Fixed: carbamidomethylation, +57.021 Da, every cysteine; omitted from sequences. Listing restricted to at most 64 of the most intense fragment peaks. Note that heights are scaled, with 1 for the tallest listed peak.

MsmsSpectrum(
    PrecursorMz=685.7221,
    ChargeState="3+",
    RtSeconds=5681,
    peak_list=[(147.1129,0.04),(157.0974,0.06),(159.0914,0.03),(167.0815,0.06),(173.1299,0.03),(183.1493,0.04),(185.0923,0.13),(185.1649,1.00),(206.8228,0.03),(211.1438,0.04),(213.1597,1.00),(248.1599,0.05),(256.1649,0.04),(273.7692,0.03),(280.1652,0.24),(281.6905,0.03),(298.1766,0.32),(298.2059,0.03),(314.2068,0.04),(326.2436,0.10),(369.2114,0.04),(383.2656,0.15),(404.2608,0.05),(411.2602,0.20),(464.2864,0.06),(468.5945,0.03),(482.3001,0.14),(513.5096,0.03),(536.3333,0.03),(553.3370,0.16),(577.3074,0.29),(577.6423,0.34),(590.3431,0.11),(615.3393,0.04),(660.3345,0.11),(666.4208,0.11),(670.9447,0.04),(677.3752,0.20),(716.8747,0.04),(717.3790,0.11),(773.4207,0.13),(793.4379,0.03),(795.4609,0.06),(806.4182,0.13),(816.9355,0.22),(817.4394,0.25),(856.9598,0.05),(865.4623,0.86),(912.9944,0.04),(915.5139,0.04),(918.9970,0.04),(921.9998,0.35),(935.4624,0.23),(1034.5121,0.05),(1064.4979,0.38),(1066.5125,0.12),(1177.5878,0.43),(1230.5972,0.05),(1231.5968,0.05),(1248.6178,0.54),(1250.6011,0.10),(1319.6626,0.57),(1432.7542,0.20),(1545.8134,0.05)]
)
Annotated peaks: 147.1129 y1, 157.0974 int(PS-CO), 159.0914 W immonium, 167.0815 int(PS-H2O), 183.1493 int(LP-CO), 185.0923 int(PS), 185.1649 a2, 211.1438 int(LP), 213.1597 b2, 248.1599 y2, 256.1649 int(LAA), 280.1652 int(LPS-H2O), 298.1766 int(LPS), 314.2068 int(SLL), 326.2436 b3, 404.2608 y3, 411.2602 int(LPSL), 482.3001 int(PSLLA), 553.3370 int(PSLLAA), 577.3074 y15^3, 577.6423 y15^3+i, 590.3431 y4, 660.3345 y11^2, 677.3752 y5, 716.8747 y12^2, 773.4207 y13^2, 806.4182 y6, 816.9355 y14^2, 817.4394 y14^2+i, 856.9598 y15-NH3^2, 865.4623 y15^2, 912.9944 y16-H2O^2, 921.9998 y16^2, 935.4624 y7, 1064.4979 y8, 1177.5878 y9, 1230.5972 y10-H2O, 1231.5968 y10-NH3, 1248.6178 y10, 1319.6626 y11, 1432.7542 y12, 1545.8134 y13
Plausible peptides:
1. LVLPSLLAALEEESWRTK, probability 0.99
Molecular formula: C94H155N23O28 | Calculated mass: 2054.1412 Da | Cleavages seen: 16 of 17 | Protein: Stalled ribosome sensor GCN1 (GCN1, Q92616) | Protein's organism: Homo sapiens | Observed mass: 2054.144 Da | Stretches of unproven order: L1-V2

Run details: The sample originates from Homo sapiens. Experimental condition: strain: U2OS; treatment: untreated; time: 0 h; extract: His10-SUMO-2 conjugate purification (denaturing). Proteins were digested with trypsin. Fragmentation used: HCD.